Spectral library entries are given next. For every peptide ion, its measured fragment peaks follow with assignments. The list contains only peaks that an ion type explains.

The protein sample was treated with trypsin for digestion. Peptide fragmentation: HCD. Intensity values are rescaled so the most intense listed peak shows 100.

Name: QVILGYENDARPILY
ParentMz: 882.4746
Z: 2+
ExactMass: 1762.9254
ms2:
  101.071: 12  # a1
  136.076: 18  # imm. Y
  183.150: 7  # internal PI-CO
  199.181: 22  # internal IL-CO
  200.139: 62  # a2
  210.124: 23  # b2-H2O
  211.108: 6  # b2-NH3
  211.145: 10  # internal PI
  213.160: 6  # internal VI
  227.176: 11  # internal IL
  228.134: 72  # b2
  295.166: 7  # y2
  323.208: 21  # b3-H2O
  324.188: 15  # b3-NH3
  341.218: 42  # b3
  436.294: 6  # b4-H2O
  437.279: 6  # b4-NH3
  454.306: 6  # b4
  494.295: 12  # b5-NH3
  505.305: 8  # y4
  732.441: 41  # y6
  847.463: 6  # y7
  873.464: 20  # p-H2O++
  961.508: 20  # y8
  1090.551: 32  # y9
  1242.615: 9  # b11-NH3
  1253.617: 25  # y10
  1259.629: 9  # b11
  1310.638: 100  # y11
  1423.718: 59  # y12
  1536.808: 32  # y13
Estimated confidence: 0.99

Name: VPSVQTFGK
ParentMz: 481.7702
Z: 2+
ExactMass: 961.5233
ms2:
  101.072: 9  # imm. Q
  120.081: 100  # imm. F
  129.102: 26  # y1-H2O
  130.087: 14  # y1-NH3
  147.113: 33  # y1
  157.097: 10  # internal PS-CO
  167.081: 5  # internal PS-H2O
  169.133: 22  # a2
  185.093: 8  # internal PS
  186.124: 6  # y2-H2O
  197.129: 22  # b2
  204.136: 12  # y2
  266.151: 9  # b3-H2O
  284.160: 5  # b3
  351.205: 11  # y3
  432.234: 97  # y8++
  452.251: 12  # y4
  580.308: 14  # y5
  679.379: 19  # y6
  748.412: 7  # y7-H2O
  766.413: 65  # y7
  863.458: 27  # y8
Estimated confidence: 0.99